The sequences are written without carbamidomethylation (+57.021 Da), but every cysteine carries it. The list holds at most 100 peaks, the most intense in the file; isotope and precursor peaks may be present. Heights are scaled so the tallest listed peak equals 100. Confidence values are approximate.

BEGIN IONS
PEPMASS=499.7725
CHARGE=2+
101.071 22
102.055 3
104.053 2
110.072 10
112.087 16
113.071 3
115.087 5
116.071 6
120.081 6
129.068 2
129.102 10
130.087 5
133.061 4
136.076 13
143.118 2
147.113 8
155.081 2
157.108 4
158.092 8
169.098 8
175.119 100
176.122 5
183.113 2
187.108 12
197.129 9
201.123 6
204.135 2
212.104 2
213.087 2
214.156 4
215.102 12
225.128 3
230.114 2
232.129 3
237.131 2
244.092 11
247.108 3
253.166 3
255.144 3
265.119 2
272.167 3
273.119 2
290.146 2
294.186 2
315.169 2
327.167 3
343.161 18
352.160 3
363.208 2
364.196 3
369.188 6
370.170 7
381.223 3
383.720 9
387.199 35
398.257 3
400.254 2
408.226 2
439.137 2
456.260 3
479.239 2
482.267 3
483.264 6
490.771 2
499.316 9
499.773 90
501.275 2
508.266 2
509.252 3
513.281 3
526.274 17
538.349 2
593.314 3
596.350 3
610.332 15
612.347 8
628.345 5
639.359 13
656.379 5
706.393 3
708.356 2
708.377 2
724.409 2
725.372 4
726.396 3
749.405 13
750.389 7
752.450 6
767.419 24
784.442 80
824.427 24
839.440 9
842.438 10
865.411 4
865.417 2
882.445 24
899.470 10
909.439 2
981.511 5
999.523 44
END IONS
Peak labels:
* 175.12 = y1 +R
* 290.15 = y2 +D
* 387.20 = y3 +P
* 656.38 = y5 +IR
* 784.44 = y6 +Q
* 899.47 = y7 +D
* 215.10 = b2 +VD
* 343.16 = b3 +Q
* 612.35 = b5 +IR
* 824.43 = b7 +PD
* 157.11 = y1-H2O
* 158.09 = y1-NH3
* 273.12 = y2-NH3
* 369.19 = y3-H2O
* 370.17 = y3-NH3
* 526.27 = y4-NH3
* 639.36 = y5-NH3
* 767.42 = y6-NH3
* 383.72 = y6-H2O^2+
* 882.45 = y7-NH3
* 187.11 = a2
* 315.17 = a3
* 490.77 = precursor-H2O^2+
* 499.77 = precursor^2+
* 213.09 = internal-PD
* 244.09 = internal-DQ
* 513.28 = internal-DQIR
* 101.07 = imm. Q
* 112.09 = imm. R-NH3
* 176.12 = y1 isotope
Likeliest peptide: VDQIRPDR - 99%
Chemical formula: C41H71N15O14
Theoretical neutral mass: 997.5305 Da
Explained intensity: 63%
Stretches of unproven order: I4-R5

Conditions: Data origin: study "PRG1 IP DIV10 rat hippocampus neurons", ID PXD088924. Organism of origin: Rattus norvegicus. Recorded for this sample: material: primary hippocampal neurons, immunoprecipitate; time: 10 days in vitro. The enzyme used for digestion was trypsin. Spectra were acquired on Q Exactive HF-X. These are deconvoluted peaks, so an ion of higher charge, the precursor included, can appear at its 1+ m/z.